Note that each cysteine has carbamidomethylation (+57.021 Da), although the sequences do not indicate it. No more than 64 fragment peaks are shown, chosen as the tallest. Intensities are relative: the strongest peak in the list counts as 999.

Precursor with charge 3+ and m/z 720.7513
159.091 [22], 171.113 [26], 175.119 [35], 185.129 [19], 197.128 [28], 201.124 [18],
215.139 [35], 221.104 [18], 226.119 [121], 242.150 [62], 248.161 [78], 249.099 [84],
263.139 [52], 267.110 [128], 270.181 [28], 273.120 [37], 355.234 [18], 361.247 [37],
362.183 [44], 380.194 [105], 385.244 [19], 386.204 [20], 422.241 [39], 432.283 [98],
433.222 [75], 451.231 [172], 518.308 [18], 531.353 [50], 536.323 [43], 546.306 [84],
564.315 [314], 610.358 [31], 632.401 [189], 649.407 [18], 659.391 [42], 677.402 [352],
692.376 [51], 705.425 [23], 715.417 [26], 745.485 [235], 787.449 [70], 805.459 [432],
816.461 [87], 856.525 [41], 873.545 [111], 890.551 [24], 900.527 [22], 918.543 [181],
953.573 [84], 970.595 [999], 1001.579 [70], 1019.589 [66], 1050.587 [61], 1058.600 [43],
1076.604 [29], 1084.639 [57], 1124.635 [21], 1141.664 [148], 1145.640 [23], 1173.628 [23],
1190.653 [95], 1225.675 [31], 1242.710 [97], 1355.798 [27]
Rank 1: EHLAILQLTGNPQLTVALTK
Conf.: very strong
Mods: none | Intensity explained: 92% | Cleavages seen: 17 of 19 | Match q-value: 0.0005 | Order taken from the database: E1-H2, T19-K20
Matched peaks:
y2: 248.161
y3: 361.247
y4: 432.283
y5: 531.353
y6: 632.401
y7: 745.485
y8: 873.545
y9: 970.595
y10: 1084.639
y11: 1141.664
y12: 1242.710
y13: 1355.798
b2: 267.110
b3: 380.194
b4: 451.231
b4++: 226.119
b5: 564.315
b6: 677.402
b7: 805.459
b8: 918.543
b9: 1019.589
b10: 1076.604
b11: 1190.653
y8-NH3: 856.525
y9-NH3: 953.573
y11-NH3: 1124.635
y12-NH3: 1225.675
b2-H2O: 249.099
b3-H2O: 362.183
b4-H2O: 433.222
b5-H2O: 546.306
b6-H2O: 659.391
b7-H2O: 787.449
b8-H2O: 900.527
b9-H2O: 1001.579
b10-H2O: 1058.600
b11-NH3: 1173.628
a5: 536.323
a6: 649.407
a8: 890.551
internal VA: 171.113
internal LA: 185.129
internal LT-H2O: 197.128
internal TV: 201.124
internal LT: 215.139
internal LQ: 242.150
internal TGN: 273.120
internal ILQ: 355.234
internal LTVA: 385.244
internal LTGN: 386.204
internal PQLTVA: 610.358

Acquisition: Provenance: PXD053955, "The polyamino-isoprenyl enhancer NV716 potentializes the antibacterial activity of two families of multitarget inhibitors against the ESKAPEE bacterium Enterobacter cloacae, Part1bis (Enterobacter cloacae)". Species of origin: Enterobacter cloacae. Conditions of this sample: strain: ATCC 23355; material: cell lysate; extract: streptavidin enrichment of click-labelled proteins. Protease used: trypsin. The peptides were measured on Q Exactive Plus. The software merged each recognised isotope cluster into one peak at charge 1.